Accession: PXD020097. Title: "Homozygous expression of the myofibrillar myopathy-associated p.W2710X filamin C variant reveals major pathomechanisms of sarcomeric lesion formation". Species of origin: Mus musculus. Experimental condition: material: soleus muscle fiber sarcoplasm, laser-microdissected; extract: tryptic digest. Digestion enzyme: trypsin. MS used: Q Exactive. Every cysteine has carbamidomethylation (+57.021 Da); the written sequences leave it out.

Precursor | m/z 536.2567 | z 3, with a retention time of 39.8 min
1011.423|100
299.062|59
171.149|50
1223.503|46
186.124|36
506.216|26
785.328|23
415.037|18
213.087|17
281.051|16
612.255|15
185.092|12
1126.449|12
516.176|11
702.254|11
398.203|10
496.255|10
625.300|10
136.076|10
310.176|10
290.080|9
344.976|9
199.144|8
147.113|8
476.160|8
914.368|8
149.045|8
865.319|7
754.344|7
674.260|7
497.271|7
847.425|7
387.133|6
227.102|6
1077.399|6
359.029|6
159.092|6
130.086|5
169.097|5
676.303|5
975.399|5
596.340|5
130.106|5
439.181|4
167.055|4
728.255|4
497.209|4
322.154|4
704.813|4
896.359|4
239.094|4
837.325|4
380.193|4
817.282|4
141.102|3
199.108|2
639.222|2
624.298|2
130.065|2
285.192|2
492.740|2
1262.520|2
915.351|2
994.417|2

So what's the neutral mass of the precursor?
From (m/z − 1.00728) × 3 we get 1605.748 Da.

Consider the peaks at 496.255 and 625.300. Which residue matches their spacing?
The observed gap, 129.045, agrees with the residue mass of glutamate (E), 129.043.

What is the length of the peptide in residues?
Its length is 13 residues.

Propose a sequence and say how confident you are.
1. VVGKPDPECEWYK (99%)

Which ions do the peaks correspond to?
y1-NH3 at 130.086; imm Y at 136.076; y1 at 147.113; imm W at 159.092; a2 at 171.149; internal-PD-CO at 185.092; internal-GK at 186.124; internal-PE-CO at 199.108; b2 at 199.144; internal-PD at 213.087; internal-PE at 227.102; internal-VGK at 285.192; internal-EC at 290.080; y2 at 310.176; internal-PEC at 387.133; internal-GKPD at 398.203; internal-PDPE at 439.181; internal-CEW at 476.160; y3 at 496.255; y7-H2O++ at 497.209; y7++ at 506.216; internal-PECE at 516.176; b6 at 596.340; y9++ at 612.255; y4 at 625.300; internal-CEWY at 639.222; y10++ at 676.303; internal-PECEW at 702.254; y11++ at 704.813; internal-PDPECE at 728.255; y12++ at 754.344; y5 at 785.328; internal-PECEWY at 865.319; y6-H2O at 896.359; y6 at 914.368; y7 at 1011.423; y8 at 1126.449; y9 at 1223.503

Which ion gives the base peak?
m/z 1011.423 corresponds to y7, i.e. the last 7 residues (PECEWYK), charge 1+.

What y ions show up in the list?
y1, y2, y3, y4, y5, y6, y7, y8, y9, y10, y11 and y12.

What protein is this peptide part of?
Titin (Ttn, A2ASS6), residues 2107 to 2119.